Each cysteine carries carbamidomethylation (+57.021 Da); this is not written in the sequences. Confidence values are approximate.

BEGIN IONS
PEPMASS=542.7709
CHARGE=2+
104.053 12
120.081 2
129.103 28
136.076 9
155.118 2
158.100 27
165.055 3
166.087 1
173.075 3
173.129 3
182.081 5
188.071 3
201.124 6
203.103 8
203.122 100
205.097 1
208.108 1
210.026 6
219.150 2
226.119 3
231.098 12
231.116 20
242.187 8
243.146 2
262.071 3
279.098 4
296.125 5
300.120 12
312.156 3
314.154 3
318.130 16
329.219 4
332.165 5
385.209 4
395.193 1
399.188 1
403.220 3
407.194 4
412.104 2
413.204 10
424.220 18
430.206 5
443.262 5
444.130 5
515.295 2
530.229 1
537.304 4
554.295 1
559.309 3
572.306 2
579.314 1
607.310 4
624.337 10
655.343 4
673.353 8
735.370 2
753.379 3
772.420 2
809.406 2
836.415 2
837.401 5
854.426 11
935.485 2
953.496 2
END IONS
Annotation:
* 182.081 = y1
* 296.125 = y2
* 424.220 = y3
* 537.304 = y4
* 624.337 = y5
* 753.379 = y6
* 854.426 = y7
* 953.496 = y8
* 231.116 = b2
* 332.165 = b3
* 279.098 = y2-NH3
* 407.194 = y3-NH3
* 607.310 = y5-NH3
* 735.370 = y6-H2O
* 836.415 = y7-H2O
* 837.401 = y7-NH3
* 935.485 = y8-H2O
* 314.154 = b3-H2O
* 530.229 = b5-H2O
* 203.122 = a2
* 173.129 = internal-VT-CO
* 201.124 = internal-VT
* 203.103 = internal-TE-CO
* 231.098 = internal-TE
* 242.187 = internal-LK
* 243.146 = internal-KN
* 300.120 = internal-TES-H2O
* 318.130 = internal-TES
* 329.219 = internal-SLK
* 443.262 = internal-SLKN
* 104.053 = M immonium
* 136.076 = Y immonium
Putative peptide: MVTESLKNY
Estimated probability: 0.99
Modifications: none
Molecular formula: C47H77N11O16S
Intensity explained: 68%
Bonds covered: 8 of 8
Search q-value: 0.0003
Protein match: Glucose-6-phosphate isomerase (gpi-1, Q7K707)

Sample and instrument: Sample source (organism): Caenorhabditis elegans. Conditions of this sample: strain: syp-4::ha(ie29); gfp::cosa-1(meIs8); genotype: HA-tagged SYP-4, GFP-tagged COSA-1; material: meiotic nuclei from germline; time: young adult (48 hours after L1); medium: peptone-enriched nematode growth medium with E. coli OP50; treatment: bait: anti-HA antibody (SYP-4::HA); extract: anti-HA immunoprecipitation, in-gel digestion. The protease here was chymotrypsin.